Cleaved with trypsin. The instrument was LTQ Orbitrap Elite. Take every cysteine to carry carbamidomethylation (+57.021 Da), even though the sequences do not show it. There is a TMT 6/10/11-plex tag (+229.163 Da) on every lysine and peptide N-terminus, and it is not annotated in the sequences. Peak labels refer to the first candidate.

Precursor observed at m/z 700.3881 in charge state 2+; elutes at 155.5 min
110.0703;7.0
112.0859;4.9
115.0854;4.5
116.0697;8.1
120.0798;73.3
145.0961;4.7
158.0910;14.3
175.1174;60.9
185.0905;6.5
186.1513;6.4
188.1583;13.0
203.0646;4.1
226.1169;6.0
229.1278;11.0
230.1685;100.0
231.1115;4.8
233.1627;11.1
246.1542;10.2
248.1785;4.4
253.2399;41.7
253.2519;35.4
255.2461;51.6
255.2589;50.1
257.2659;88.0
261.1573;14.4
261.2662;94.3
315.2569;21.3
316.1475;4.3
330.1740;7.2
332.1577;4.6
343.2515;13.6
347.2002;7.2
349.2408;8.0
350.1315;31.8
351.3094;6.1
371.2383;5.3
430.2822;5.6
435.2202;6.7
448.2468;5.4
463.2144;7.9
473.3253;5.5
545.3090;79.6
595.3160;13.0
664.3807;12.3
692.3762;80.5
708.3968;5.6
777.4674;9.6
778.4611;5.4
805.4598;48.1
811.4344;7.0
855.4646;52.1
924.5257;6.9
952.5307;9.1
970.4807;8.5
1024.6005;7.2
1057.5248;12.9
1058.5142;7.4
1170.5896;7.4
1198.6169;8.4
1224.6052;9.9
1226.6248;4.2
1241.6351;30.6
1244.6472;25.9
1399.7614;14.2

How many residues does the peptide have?
The peptide has 10 residues.

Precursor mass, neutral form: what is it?
1398.762 Da. Working: subtract the proton mass 1.00728 from the m/z, then multiply by 2.

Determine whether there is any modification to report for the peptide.
The answer is no.

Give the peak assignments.
y1 (175.1174), y2 (246.1542), y3 (347.2002), y4 (448.2468), y5 (595.3160), y6 (708.3968), y7 (855.4646), y8 (970.4807), y9 (1057.5248), b1 (343.2515), b2 (430.2822), b3 (545.3090), b4 (692.3762), b5 (805.4598), b6 (952.5307), y1-NH3 (158.0910), y2-NH3 (229.1278), y3-NH3 (330.1740), a1 (315.2569), a4 (664.3807), a5 (777.4674), a6 (924.5257), p (1399.7614), internal-SD (203.0646), internal-FL-CO (233.1627), internal-FL (261.1573), internal-SDF (350.1315), internal-SDFL (463.2144), immonium R-NH3 (112.0859), immonium F (120.0798), tag ion (230.1685)

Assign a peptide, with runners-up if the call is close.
{"LSDFLFTTAR": 0.99}

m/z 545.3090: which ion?
m/z 545.3090 is identified as b3, representing the first 3 residues (LSD), charge 1+.

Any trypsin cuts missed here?
No missed cleavages.

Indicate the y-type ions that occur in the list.
y1, y2, y3, y4, y5, y6, y7, y8 and y9.